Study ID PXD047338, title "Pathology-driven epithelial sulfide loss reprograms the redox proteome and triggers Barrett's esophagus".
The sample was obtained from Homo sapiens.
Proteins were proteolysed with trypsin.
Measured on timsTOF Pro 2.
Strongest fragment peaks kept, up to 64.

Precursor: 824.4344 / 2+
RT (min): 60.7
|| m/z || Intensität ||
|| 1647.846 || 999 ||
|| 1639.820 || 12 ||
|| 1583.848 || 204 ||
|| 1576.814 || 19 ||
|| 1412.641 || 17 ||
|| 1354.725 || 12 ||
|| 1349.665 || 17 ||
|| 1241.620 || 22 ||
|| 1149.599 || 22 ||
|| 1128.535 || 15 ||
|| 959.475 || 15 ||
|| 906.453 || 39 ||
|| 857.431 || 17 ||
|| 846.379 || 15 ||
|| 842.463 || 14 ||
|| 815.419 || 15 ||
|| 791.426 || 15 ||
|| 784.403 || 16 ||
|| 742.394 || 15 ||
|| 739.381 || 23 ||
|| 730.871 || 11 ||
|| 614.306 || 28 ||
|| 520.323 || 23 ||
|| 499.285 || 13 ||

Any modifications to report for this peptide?
Yes, modified as follows: deamidation on N8 and oxidation on M14.

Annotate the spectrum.
520.323 y4; 791.426 y7; 906.453 y8; 1149.599 y10; 1349.665 y12; 739.381 y13 2+; 1576.814 y14; 499.285 b5; 614.306 b6; 742.394 b7; 857.431 b8; 1128.535 b11; 1241.620 b12; 1354.725 b13; 730.871 y13-NH3 2+; 815.419 prec-H2O 2+; 1647.846 prec

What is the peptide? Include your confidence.
AVQSLDKN(+0.98)GVDLLM(+15.99)K
Match probability: 0.99

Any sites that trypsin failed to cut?
The enzyme failed to cut after K7, giving a count of 1.

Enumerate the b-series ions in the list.
b5, b6, b7, b8, b11, b12 and b13.